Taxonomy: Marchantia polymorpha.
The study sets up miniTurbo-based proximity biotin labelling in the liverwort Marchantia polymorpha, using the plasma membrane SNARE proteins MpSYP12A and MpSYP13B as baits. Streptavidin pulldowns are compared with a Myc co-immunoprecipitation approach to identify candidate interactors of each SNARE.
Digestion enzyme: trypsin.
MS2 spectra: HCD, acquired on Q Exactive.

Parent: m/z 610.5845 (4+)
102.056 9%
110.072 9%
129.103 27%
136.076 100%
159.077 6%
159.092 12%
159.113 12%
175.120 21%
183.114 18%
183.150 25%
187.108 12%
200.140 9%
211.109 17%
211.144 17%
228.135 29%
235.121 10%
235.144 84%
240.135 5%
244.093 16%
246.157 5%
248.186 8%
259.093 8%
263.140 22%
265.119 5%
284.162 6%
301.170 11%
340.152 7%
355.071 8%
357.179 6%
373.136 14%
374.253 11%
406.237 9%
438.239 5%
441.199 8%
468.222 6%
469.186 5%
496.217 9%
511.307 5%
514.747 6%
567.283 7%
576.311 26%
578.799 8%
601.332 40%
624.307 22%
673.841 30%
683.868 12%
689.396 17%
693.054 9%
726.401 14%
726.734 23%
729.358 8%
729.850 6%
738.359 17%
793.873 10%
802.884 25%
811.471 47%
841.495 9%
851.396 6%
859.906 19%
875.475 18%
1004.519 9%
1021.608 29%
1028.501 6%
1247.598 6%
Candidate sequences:
  VYTGAEHPHVAQKPLPLPITDR	very likely, 90%
Mods: none; Molecular formula: C111H175N31O31; Calculated monoisotopic mass: 2438.3070 Da; Matched intensity: 42%; Backbone bonds with an ion: 6 of 21; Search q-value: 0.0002; Measured neutral mass: 2438.309 Da; Stretches of unproven order: V1-Y2, T3-H7, P8-K13, P14-L15, P16-L17, P18-D21
Assignments:
102.056 9% (imm E)
110.072 9% (imm H)
129.103 27% (none)
136.076 100% (imm Y)
159.077 6% (none)
159.092 12% (none)
159.113 12% (none)
175.120 21% (y1)
183.114 18% (none)
183.150 25% (none)
187.108 12% (none)
200.140 9% (none)
211.109 17% (none)
211.144 17% (none)
228.135 29% (none)
235.121 10% (none)
235.144 84% (a2)
240.135 5% (none)
244.093 16% (none)
246.157 5% (none)
248.186 8% (none)
259.093 8% (none)
263.140 22% (b2)
265.119 5% (none)
284.162 6% (none)
301.170 11% (y5^2+)
340.152 7% (none)
355.071 8% (none)
357.179 6% (none)
373.136 14% (none)
374.253 11% (none)
406.237 9% (y7^2+)
438.239 5% (none)
441.199 8% (none)
468.222 6% (none)
469.186 5% (none)
496.217 9% (none)
511.307 5% (y9^2+)
514.747 6% (none)
567.283 7% (none)
576.311 26% (none)
578.799 8% (none)
601.332 40% (y5)
624.307 22% (none)
673.841 30% (none)
683.868 12% (none)
689.396 17% (none)
693.054 9% (none)
726.401 14% (y20^3+)
726.734 23% (y20^3+ isotope)
729.358 8% (none)
729.850 6% (none)
738.359 17% (none)
793.873 10% (none)
802.884 25% (none)
811.471 47% (y7)
841.495 9% (y15^2+)
851.396 6% (none)
859.906 19% (none)
875.475 18% (none)
1004.519 9% (none)
1021.608 29% (y9)
1028.501 6% (none)
1247.598 6% (none)
Probably mixed in: LNEEVNEEWISDKAR, charge 3, m/z 611.30; its peaks: b2 228.135, y2 246.157, b3 357.179, y3 374.253, y5 576.311, y6 689.396, y7 875.475, y8 1004.519, y10 1247.598